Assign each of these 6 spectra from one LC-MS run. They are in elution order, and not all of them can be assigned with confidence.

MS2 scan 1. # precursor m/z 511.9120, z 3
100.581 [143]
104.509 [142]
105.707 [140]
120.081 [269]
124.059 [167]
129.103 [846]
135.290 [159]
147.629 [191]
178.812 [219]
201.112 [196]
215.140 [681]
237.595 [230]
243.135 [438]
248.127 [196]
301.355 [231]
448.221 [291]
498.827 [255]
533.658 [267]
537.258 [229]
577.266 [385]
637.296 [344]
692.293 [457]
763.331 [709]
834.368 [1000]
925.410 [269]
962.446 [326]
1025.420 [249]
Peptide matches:
1. LEEAEKAADESE(+57.02)R, probability 70%
Neutral mass: 1532.714 Da
Fragment annotation:
m/z 215.14: a2
m/z 243.14: b2
m/z 448.22: y3
m/z 537.26: y9-H2O++
m/z 577.27: y4
m/z 637.30: y11-H2O++
m/z 692.29: y5
m/z 763.33: y6
m/z 834.37: y7

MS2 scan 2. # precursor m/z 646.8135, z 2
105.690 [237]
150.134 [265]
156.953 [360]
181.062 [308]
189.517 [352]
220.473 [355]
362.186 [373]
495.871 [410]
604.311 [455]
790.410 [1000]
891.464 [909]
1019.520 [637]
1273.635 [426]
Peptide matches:
1. DSAQTSVTQ(+0.98)AQR, probability 45%
2. DSAQTSVTQAQ(+0.98)R, probability 40%
The peaks do not settle the modification site.
Taxon: Homo sapiens | Neutral mass: 1291.612 Da
Fragment annotation under the best match:
m/z 604.31: y5
m/z 790.41: y7
m/z 891.46: y8
m/z 1019.52: y9

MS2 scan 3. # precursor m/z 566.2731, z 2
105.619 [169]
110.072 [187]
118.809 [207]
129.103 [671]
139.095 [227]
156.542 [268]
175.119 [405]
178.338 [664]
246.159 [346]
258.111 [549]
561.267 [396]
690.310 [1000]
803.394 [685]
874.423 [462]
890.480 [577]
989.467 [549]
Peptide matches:
1. AADALEEQQ(+0.98)R, probability 55%
2. AADALEEQ(+0.98)QR, probability 40%
The peaks do not settle the modification site.
Taxon: Homo sapiens | Neutral mass: 1130.532 Da
Fragment annotation under the best match:
m/z 175.12: y1
m/z 258.11: b3
m/z 561.27: y4
m/z 690.31: y5
m/z 803.39: y6
m/z 874.42: y7
m/z 989.47: y8

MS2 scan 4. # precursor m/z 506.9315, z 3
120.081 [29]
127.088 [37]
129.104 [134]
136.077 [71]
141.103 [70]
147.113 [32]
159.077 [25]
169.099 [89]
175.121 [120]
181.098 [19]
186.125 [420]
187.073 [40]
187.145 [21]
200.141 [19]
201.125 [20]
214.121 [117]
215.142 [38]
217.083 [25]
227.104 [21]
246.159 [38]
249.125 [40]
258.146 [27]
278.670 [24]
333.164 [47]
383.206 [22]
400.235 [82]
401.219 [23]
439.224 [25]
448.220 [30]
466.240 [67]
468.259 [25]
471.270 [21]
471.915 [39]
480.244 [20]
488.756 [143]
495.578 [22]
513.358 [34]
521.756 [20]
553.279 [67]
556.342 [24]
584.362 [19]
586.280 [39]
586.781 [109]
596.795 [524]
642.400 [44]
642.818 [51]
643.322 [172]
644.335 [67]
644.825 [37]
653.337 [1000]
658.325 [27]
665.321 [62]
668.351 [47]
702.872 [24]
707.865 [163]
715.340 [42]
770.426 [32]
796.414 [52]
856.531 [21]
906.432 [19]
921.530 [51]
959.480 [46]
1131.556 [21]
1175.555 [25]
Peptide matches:
1. NVLSEYQQ(+0.98)RPQR, probability 85%
2. NVLSEYQ(+0.98)QRPQR, probability 10%
The peaks do not settle the modification site.
PTMs: deamidation on Q8 | Elemental formula: C64H103N21O22 | Calculated mass: 1517.7587 Da | Mass error: +9.2 ppm | Taxon: Homo sapiens | Neutral mass: 1517.773 Da
Fragment annotation under the best match:
m/z 136.08: imm(Y)
m/z 175.12: y1
m/z 186.13: a2
m/z 201.13: LS internal
m/z 214.12: b2
m/z 217.08: SE internal
m/z 278.67: y4++
m/z 383.21: y3-NH3
m/z 400.24: y3
m/z 480.24: y7-NH3++
m/z 488.76: y7++
m/z 553.28: y8++
m/z 556.34: y4
m/z 596.80: y9++
m/z 644.34: y10-H2O++
m/z 644.83: y10-NH3++
m/z 653.34: y10++
m/z 668.35: y5-NH3
m/z 702.87: y11++
m/z 796.41: y6-NH3
m/z 959.48: y7-NH3
m/z 1175.56: y9-NH3

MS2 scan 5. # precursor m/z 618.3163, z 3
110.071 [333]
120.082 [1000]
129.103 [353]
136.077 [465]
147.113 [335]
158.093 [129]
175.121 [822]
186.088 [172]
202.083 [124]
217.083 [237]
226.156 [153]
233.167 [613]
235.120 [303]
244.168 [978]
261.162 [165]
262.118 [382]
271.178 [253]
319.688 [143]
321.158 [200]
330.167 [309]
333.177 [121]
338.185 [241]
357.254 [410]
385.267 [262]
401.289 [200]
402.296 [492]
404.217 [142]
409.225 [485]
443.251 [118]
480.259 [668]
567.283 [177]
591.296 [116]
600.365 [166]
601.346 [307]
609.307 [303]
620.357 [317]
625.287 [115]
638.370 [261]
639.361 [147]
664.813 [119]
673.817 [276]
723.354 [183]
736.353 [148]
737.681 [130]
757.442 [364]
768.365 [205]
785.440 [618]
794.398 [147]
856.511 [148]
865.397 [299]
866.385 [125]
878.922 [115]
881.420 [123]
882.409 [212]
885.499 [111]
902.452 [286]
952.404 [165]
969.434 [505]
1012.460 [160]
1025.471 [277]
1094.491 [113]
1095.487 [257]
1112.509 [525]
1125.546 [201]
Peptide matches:
1. PSRPVTFVSNSNYAADK, probability 99%
PTMs: none | Elemental formula: C81H125N23O27 | Calculated mass: 1851.9115 Da | Mass error: +8.4 ppm | Taxon: Homo sapiens | Neutral mass: 1851.927 Da
Fragment annotation:
m/z 120.08: imm(F)
m/z 129.10: y1-H2O
m/z 136.08: imm(Y)
m/z 147.11: y1
m/z 319.69: b6++
m/z 333.18: y3
m/z 404.22: y4
m/z 567.28: y5
m/z 620.36: b6-H2O
m/z 638.37: b6
m/z 757.44: a7
m/z 768.37: y7
m/z 785.44: b7
m/z 882.41: y8
m/z 952.40: y9-NH3
m/z 969.43: y9

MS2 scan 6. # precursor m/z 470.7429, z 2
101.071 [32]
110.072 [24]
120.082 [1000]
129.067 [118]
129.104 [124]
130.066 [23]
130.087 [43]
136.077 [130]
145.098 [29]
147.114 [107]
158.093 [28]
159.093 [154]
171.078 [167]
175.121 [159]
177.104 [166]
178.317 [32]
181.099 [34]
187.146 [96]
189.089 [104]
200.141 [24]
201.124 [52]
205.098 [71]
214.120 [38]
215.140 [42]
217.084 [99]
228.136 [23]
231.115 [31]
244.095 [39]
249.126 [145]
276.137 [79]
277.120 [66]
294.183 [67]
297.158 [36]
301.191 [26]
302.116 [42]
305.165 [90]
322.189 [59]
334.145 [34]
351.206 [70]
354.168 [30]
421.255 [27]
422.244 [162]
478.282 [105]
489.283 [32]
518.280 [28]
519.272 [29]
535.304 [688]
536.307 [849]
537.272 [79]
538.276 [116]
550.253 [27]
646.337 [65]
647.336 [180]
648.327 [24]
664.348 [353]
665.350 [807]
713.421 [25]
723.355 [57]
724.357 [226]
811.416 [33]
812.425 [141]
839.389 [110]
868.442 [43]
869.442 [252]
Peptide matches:
1. AGFLDNFR as its M+1 isotope, probability 98%
PTMs: none | Elemental formula: C43H62N12O12 | Calculated mass: 938.4610 Da | Taxon: Homo sapiens | Neutral mass: 939.471 Da (M+1 peak)
Fragment annotation:
m/z 101.07: a2
m/z 120.08: imm(F)
m/z 129.07: b2
m/z 158.09: y1-NH3
m/z 175.12: y1
m/z 276.14: b3
m/z 305.17: y2-NH3
m/z 322.19: y2
m/z 646.34: y5-H2O
m/z 647.34: y5-H2O 13C
m/z 664.35: y5
m/z 665.35: y5 13C
m/z 811.42: y6
m/z 812.43: y6 13C
m/z 868.44: y7
m/z 869.44: y7 13C

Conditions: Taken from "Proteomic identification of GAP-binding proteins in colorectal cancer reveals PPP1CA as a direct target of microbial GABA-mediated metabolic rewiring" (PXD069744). Source organism: Homo sapiens. Recorded for this sample: strain: RKO; material: cell lysate; health: colorectal cancer; treatment: vehicle (DMSO). For digestion, trypsin was used. Recorded with HCD fragmentation (instrument: Orbitrap Fusion Lumos).